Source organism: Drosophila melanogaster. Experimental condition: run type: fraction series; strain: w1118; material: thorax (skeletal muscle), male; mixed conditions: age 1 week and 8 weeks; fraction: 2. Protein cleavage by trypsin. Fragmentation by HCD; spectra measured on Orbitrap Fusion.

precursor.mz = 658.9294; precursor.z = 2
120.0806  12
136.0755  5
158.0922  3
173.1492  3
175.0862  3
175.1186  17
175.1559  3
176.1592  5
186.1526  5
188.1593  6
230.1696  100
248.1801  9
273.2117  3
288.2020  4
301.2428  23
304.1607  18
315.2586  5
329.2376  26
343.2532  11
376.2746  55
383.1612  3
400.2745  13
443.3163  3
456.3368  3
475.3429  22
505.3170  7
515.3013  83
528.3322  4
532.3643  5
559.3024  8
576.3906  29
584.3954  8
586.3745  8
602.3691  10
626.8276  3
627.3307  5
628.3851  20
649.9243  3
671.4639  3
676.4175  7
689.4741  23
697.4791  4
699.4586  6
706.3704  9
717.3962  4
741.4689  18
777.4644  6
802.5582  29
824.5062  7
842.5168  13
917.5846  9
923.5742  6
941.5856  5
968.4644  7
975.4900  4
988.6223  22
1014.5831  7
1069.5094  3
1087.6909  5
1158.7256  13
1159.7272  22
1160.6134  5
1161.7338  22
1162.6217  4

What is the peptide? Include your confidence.
- [TMT6plex]-VADILTVK[TMT6plex] (confidence 0.99)

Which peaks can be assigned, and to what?
230.1696	cleaved tag
301.2428	a1
329.2376	b1
376.2746	y1
400.2745	b2
475.3429	y2
515.3013	b3
576.3906	y3
628.3851	b4
649.9243	precursor-H2O(2+)
671.4639	y4-H2O
689.4741	y4
741.4689	b5
802.5582	y5
824.5062	b6-H2O
842.5168	b6
917.5846	y6
923.5742	b7-H2O
941.5856	b7
988.6223	y7
Likely interfering peptide: [TMT6plex]-LLQIAMDER/2 at m/z 659.37, with y1 175.1186, y2 304.1607, b2 456.3368, b3 584.3954, b4 697.4791, y8 975.4900, b7 1014.5831